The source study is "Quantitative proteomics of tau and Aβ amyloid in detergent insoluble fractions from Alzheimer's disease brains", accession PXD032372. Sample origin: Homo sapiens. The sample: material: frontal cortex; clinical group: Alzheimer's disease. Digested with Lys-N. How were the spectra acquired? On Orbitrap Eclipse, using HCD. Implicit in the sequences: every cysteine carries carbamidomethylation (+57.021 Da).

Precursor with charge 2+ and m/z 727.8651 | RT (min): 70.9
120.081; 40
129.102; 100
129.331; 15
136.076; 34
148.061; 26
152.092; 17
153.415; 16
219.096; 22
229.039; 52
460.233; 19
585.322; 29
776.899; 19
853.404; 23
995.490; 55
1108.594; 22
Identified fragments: y1 (148.06) | y2 (219.10) | y4 (460.23) | b7 (853.40) | b9 (995.49) | Y immonium (136.08)
Putative IDs:
1) KYSDM[+15.9949]IVAAIQAE, 90%
Theoretical neutral mass: 1453.7123 Da; Matched intensity: 37%; Bonds covered: 4 of 12; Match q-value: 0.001; Organism: Homo sapiens; Neutral mass: 1453.716 Da